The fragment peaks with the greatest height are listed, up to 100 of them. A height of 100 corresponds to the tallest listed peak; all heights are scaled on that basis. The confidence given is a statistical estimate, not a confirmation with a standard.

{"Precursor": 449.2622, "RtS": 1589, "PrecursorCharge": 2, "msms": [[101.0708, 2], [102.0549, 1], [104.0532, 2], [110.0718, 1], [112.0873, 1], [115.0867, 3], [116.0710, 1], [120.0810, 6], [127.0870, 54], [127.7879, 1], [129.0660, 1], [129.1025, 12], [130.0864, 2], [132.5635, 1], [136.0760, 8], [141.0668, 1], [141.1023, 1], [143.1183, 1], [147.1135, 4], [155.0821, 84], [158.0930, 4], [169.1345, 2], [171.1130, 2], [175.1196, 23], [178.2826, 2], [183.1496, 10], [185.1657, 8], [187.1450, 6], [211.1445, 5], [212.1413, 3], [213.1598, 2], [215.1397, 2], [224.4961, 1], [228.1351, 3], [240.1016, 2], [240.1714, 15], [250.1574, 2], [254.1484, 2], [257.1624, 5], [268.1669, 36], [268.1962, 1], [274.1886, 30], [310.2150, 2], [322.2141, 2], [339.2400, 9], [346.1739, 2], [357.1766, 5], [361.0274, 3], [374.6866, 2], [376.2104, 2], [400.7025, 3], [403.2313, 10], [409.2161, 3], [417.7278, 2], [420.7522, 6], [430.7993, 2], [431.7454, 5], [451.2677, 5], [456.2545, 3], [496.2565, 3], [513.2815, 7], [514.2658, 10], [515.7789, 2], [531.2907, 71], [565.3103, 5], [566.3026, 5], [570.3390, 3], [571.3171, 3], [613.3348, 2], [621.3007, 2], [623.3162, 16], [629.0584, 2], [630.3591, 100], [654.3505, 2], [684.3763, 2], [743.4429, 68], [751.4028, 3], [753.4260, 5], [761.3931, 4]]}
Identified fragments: 101.07 immonium Q, 102.05 immonium E, 112.09 immonium R-NH3, 127.09 a2, 155.08 b2, 158.09 y1-NH3, 175.12 y1, 183.15 int. PL-CO, 185.17 int. LV-CO, 211.14 int. PL, 213.16 int. LV, 228.14 int. VQ, 240.17 a3, 250.16 b3-H2O, 257.16 y2-NH3, 268.17 b3, 274.19 y2, 310.22 int. PLV, 357.18 int. VQE, 403.23 y3, 420.75 y7^2, 513.28 y4-H2O, 514.27 y4-NH3, 531.29 y4, 613.33 y5-NH3, 630.36 y5, 743.44 y6
Top hit: GPLVQEVR
Estimated probability: 0.99
Modifications: none
Chemical formula: C39H68N12O12
Mass error: +2.1 ppm
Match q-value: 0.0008

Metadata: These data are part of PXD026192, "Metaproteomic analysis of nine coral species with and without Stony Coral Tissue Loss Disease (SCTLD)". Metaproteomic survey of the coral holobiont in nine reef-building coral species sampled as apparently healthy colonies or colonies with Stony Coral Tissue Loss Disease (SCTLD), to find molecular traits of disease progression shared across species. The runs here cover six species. Sample conditions: organism: Pseudodiploria strigosa; material: coral nubbin (tissue with skeleton). The protease used was trypsin. The measurements were made on Orbitrap Fusion Lumos.